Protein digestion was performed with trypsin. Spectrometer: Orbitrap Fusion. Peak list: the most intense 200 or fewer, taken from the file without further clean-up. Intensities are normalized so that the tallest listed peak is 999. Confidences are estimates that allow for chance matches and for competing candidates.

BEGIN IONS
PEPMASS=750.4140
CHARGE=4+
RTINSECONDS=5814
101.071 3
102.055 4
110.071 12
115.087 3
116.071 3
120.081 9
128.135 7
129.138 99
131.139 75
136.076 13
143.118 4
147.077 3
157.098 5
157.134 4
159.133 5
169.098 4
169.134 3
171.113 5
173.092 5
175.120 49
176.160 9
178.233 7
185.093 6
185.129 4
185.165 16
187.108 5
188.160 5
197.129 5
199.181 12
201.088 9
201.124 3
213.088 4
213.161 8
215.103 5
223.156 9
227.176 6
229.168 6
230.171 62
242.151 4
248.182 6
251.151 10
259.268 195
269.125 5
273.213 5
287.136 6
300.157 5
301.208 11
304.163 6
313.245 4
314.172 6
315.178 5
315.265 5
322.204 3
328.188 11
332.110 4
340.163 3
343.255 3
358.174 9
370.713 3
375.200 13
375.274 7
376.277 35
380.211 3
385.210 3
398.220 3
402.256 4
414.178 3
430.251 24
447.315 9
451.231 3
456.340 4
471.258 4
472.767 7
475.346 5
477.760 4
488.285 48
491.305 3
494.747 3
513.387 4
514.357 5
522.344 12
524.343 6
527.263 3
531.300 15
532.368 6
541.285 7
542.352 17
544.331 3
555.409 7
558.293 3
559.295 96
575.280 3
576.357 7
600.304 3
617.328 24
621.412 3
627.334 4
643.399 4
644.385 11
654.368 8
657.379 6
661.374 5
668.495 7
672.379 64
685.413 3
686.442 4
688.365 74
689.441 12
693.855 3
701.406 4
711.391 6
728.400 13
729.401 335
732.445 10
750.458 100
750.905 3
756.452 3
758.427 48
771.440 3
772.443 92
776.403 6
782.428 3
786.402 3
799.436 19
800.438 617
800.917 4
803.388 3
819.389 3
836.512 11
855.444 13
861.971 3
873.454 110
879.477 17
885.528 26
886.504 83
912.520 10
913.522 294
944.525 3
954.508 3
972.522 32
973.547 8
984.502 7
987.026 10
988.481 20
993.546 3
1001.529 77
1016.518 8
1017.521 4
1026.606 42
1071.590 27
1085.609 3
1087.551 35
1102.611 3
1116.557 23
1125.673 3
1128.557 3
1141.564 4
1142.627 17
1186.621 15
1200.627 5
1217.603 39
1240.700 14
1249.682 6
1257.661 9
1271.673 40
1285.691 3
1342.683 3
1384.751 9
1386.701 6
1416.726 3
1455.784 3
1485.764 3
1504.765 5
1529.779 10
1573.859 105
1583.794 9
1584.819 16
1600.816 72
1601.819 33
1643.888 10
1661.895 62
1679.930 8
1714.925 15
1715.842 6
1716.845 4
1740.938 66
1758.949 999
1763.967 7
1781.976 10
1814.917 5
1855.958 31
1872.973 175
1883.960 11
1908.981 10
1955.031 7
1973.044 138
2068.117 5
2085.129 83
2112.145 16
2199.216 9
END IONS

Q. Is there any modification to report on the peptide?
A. Yes, record a TMT 6/10/11-plex tag on the N-terminus and a TMT 6/10/11-plex tag on K13.

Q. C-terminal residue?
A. Arginine [R].

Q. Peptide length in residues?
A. 24 residues long.

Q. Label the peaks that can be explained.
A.
175.120 y1
304.163 y2
375.200 y3
488.285 y4
617.328 y5
688.365 y6
886.504 y8
1001.529 y9
1116.557 y10
1217.603 y11
1661.895 y13
1758.949 y14
1973.044 y16
987.026 y16 2+
2199.216 y18
301.208 b1
430.251 b2
559.295 b3
672.379 b4
729.401 b5
800.438 b6
913.522 b7
1026.606 b8
1125.673 b9
1240.700 b10
287.136 y2-NH3
358.174 y3-NH3
471.258 y4-NH3
600.304 y5-NH3
984.502 y9-NH3
1643.888 y13-H2O
1740.938 y14-H2O
1855.958 y15-H2O
1955.031 y16-H2O
2068.117 y17-H2O
541.285 b3-H2O
654.368 b4-H2O
711.391 b5-H2O
782.428 b6-H2O
273.213 a1
402.256 a2
531.300 a3
644.385 a4
701.406 a5
772.443 a6
885.528 a7
143.118 internal LG-CO
157.098 internal PS-CO
157.134 internal AI-CO
171.113 internal LG
173.092 internal AE-CO
185.093 internal PS
185.129 internal AI
185.165 internal IV-CO
187.108 internal VD-CO
199.181 internal II-CO
201.088 internal AE
213.088 internal DP
213.161 internal IV
215.103 internal VD
227.176 internal II
242.151 internal LGA
300.157 internal ELG
314.172 internal DVV
328.188 internal IVD
332.110 internal TDD
385.210 internal DVVA
524.343 internal PSK(+229.16)-H2O
542.352 internal PSK(+229.16)
643.399 internal PSK(+229.16)T
657.379 internal DPSK(+229.16)
661.374 internal SK(+229.16)TD
758.427 internal PSK(+229.16)TD
873.454 internal PSK(+229.16)TDD
102.055 immonium E
230.171 tag ion
128.135 reporter ion
129.138 reporter ion
131.139 reporter ion

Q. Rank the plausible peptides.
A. (+229.16)-AEELGAIIVDPSK(+229.16)TDDVVAEIAER
Probability correct: 99%

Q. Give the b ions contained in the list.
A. b1, b2, b3, b4, b5, b6, b7, b8, b9 and b10.

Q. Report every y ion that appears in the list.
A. y1, y2, y3, y4, y5, y6, y8, y9, y10, y11, y13, y14, y16 and y18.